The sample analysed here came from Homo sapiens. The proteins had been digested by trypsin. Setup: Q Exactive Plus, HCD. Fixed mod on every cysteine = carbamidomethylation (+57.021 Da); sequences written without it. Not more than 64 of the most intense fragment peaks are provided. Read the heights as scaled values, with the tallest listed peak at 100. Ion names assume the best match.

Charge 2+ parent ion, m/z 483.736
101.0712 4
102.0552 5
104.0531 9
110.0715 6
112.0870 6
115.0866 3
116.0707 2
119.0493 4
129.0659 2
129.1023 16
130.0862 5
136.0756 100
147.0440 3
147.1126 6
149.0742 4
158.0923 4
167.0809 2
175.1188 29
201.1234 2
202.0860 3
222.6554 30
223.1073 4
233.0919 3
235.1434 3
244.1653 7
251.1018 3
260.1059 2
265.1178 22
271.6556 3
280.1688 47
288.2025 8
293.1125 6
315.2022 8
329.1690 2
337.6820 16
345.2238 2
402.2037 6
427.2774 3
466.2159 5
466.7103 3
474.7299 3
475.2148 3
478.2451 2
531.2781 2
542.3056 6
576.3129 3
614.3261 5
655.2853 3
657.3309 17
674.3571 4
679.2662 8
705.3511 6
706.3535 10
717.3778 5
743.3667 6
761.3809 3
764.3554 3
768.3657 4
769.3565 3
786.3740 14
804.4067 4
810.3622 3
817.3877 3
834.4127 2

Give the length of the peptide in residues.
7 residues long.

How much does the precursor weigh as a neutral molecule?
965.457 Da, where the mass equals 2 times (m/z − 1.00728).

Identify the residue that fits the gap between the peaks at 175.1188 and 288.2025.
The gap amounts to 113.0837; the matching residue is leucine or isoleucine (L/I) at residue mass 113.0841.

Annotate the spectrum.
m/z 102.0552: imm. E
m/z 112.0870: imm. R-NH3
m/z 136.0756: imm. Y
m/z 158.0923: y1-NH3
m/z 175.1188: y1
m/z 265.1178: a2
m/z 271.6556: y4-NH3^2+
m/z 280.1688: y4^2+
m/z 288.2025: y2
m/z 293.1125: b2
m/z 329.1690: y5-NH3^2+
m/z 337.6820: y5^2+
m/z 402.2037: y6^2+
m/z 427.2774: y3-NH3
m/z 474.7299: precursor-H2O^2+
m/z 542.3056: y4-NH3
m/z 657.3309: y5-NH3
m/z 674.3571: y5
m/z 679.2662: b5
m/z 786.3740: y6-NH3

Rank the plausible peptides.
YEDDRLR (98%)

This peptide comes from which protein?
Matrin-3 (MATR3, P43243), residues 219 to 225.

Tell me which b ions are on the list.
b2 and b5.

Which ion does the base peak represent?
At m/z 136.0756: imm. Y, corresponding to the immonium ion of tyrosine.

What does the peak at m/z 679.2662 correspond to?
The peak at m/z 679.2662 is the ion b5, which here means the first 5 residues (YEDDR), charge 1+.